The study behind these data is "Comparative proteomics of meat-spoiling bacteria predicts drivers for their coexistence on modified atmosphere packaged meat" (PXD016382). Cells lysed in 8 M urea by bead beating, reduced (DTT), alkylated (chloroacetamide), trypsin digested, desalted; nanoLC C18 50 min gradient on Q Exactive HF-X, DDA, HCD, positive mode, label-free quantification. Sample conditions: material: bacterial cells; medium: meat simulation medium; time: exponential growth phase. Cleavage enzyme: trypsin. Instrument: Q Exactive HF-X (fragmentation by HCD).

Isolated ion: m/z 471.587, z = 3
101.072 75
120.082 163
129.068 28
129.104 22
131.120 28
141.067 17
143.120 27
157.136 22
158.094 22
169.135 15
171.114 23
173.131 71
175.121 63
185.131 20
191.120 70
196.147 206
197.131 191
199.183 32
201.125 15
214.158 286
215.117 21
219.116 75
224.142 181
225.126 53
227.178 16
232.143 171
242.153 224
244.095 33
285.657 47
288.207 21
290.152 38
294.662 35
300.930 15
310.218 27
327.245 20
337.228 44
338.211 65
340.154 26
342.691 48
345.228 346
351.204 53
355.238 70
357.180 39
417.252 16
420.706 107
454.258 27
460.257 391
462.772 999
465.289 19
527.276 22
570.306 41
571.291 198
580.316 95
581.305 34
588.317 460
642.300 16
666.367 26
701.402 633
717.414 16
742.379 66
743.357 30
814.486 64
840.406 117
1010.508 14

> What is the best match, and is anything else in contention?
1. FAALGLPTDTHNR (prob. 99%)

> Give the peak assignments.
120.082 is imm. F, 158.094 is y1-NH3, 175.121 is y1, 191.120 is a2, 219.116 is b2, 290.152 is b3, 420.706 is y7++, 460.257 is b5, 527.276 is y4, 642.300 is y5, 743.357 is y6, 840.406 is y7, 1010.508 is y9
Another precursor seems to contribute: QLLQDLGR, 2+, precursor 471.78. Ions: 232.143 is y2, 242.153 is b2, 345.228 is y3, 355.238 is b3, 588.317 is y5, 701.402 is y6, 814.486 is y7